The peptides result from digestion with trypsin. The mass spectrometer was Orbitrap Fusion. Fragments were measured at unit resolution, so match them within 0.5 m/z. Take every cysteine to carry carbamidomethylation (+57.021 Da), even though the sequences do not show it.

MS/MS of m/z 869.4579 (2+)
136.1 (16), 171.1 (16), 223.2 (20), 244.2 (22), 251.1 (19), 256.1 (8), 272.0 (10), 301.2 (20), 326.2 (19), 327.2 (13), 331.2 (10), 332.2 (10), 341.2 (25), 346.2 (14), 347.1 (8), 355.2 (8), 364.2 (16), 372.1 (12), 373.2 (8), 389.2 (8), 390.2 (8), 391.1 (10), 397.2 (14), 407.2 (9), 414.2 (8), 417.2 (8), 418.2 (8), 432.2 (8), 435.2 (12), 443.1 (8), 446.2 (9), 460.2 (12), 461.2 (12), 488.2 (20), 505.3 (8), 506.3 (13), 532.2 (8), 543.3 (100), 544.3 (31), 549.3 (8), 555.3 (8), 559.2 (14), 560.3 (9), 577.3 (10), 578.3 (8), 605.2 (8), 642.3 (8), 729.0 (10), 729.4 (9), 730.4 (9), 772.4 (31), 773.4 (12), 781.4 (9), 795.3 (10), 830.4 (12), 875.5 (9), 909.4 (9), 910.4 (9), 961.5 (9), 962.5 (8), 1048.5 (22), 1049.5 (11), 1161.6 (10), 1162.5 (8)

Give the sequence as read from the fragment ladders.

The precursor appears at m/z 869.4579 with charge 2+; its neutral mass is 1736.901 Da.

y series, reading in from the C-terminus, initial value water plus a proton (19.018):
y(n) 331.2: +312.2 = tentatively R + R
y(n) 446.2: +115.0 = D
y(n) 543.3: +97.1 = P
y(n) 642.3: +99.0 = V
y(n) 729.4: +87.1 = S
y(n) 830.4: +101.0 = T
y(n) 961.5: +131.1 = M
y(n) 1048.5: +87.0 = S
y(n) 1161.6: +113.1 = L/I
The gap from the last y ion to the whole peptide (MH+) is 576.3, which corresponds to unidentified residues

b ladder, read from the N-terminal end, beginning with a proton (1.007):
b2 251.1: +250.1 = maybe H + L/I, or S + Y; order not shown
b3 364.2: +113.1 = L/I
b4 435.2: +71.0 = A
b5 506.3: +71.1 = A
b6 577.3: +71.0 = A

So far the sequence reads [250.1 Da]LAAALSMTSVPD[312.2 Da], with masses in place of the unread parts. Leu and Ile weigh the same, so both are written L.

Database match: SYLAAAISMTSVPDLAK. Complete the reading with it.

- SY: calculated 250.095, observed 250.1
- LAK: calculated 312.216, observed 312.2
The peptide's calculated mass is 1736.902 Da.

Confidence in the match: 99%
Matched peaks:
  136.1 imm(Y)
  223.2 a2
  251.1 b2
  331.2 y3
  346.2 b3-H2O
  364.2 b3
  407.2 a4
  417.2 b4-H2O
  435.2 b4
  446.2 y4
  488.2 b5-H2O
  506.3 b5
  543.3 y5
  544.3 y5 M+1
  549.3 a6
  559.2 b6-H2O
  577.3 b6
  642.3 y6
  729.4 y7
  830.4 y8
  961.5 y9
  1048.5 y10
  1049.5 y10 M+1
  1161.6 y11
  1162.5 y11 M+1